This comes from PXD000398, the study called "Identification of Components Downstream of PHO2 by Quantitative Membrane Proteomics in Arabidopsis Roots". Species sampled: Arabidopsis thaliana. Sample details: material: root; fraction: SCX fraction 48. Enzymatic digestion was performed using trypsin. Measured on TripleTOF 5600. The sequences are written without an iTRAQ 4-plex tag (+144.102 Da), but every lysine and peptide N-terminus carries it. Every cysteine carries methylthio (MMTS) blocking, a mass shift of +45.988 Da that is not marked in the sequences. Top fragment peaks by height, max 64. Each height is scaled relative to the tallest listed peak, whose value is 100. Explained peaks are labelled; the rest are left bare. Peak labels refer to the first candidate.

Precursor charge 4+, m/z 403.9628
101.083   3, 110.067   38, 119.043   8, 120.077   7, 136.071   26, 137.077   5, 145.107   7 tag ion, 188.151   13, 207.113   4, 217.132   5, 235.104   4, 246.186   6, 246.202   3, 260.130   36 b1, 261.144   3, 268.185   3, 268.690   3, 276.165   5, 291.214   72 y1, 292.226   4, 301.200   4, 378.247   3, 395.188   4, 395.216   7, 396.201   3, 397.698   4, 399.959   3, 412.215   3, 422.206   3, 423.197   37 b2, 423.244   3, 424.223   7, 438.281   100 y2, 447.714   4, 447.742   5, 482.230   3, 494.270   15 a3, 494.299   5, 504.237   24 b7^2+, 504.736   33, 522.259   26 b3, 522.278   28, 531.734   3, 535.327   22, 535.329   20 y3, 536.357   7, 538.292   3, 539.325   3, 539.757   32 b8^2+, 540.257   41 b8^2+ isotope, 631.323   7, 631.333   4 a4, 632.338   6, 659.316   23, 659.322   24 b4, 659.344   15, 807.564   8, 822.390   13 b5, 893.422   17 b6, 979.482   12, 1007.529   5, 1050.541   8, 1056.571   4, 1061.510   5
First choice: DYVHYANAPFK
Confidence: confident
PTMs: only the fixed ones | Calculated monoisotopic mass: 1611.8289 Da | Error: -4.2 ppm | Bonds covered: 10 of 10 | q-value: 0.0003 | Protein: Probable methyltransferase PMT14 (At4g18030, Q94EJ6) | Species: Arabidopsis thaliana | Residues the ladder does not order: none